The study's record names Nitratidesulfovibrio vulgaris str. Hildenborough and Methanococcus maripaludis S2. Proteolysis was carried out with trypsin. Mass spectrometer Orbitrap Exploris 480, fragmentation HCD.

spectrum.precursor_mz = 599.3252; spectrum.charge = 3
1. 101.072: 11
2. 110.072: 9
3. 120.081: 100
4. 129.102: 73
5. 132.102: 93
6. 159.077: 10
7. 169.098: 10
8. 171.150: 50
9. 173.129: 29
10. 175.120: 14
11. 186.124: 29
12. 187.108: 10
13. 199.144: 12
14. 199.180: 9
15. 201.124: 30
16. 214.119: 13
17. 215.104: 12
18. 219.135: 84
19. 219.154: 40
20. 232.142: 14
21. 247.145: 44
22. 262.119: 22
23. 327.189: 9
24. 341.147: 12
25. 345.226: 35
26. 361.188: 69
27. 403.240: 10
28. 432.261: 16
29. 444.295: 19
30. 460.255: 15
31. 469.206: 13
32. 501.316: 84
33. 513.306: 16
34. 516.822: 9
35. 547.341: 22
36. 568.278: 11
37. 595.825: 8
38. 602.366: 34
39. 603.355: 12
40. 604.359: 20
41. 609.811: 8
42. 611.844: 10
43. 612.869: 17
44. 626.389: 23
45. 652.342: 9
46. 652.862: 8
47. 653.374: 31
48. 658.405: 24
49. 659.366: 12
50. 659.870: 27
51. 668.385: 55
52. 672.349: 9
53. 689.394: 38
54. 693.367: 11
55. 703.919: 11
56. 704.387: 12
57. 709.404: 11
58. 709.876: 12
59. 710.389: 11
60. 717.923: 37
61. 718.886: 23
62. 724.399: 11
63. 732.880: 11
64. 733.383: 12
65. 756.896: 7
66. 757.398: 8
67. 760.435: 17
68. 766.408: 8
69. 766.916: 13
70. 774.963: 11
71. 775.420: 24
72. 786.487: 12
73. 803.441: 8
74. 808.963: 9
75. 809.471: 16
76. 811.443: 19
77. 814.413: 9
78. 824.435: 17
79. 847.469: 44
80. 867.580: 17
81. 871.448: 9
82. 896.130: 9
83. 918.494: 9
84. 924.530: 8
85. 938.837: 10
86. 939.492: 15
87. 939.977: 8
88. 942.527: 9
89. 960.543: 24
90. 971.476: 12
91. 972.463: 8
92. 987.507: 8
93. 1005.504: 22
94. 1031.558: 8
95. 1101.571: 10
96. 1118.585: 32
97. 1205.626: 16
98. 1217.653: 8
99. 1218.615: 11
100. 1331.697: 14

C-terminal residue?
It is leucine or isoleucine (L/I).

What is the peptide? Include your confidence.
VFNVSKQKQEEFLSL
Match probability: 99%
Other contenders: nothing close

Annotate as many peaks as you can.
101.072: immonium Q
120.081: immonium F
132.102: y1
201.124: y2-H2O
219.135: y2
247.145: b2
361.188: b3
432.261: a4
460.255: b4
709.876: y12-NH3^2
732.880: b12^2
733.383: b12^2 isotope
766.408: y13-H2O^2
766.916: y13-H2O^2 isotope
775.420: y13^2
803.441: b7
Further peaks fit a co-eluting peptide: KAAELLKIPENQVLSASTGVIGR, charge 4, m/z 599.35; its peaks: y1 175.120, y2 232.142, y3 345.226, y4 444.295, y5 501.316, b5 513.306, y6 602.366, b6 626.389, y7 689.394, y8 760.435, y9 847.469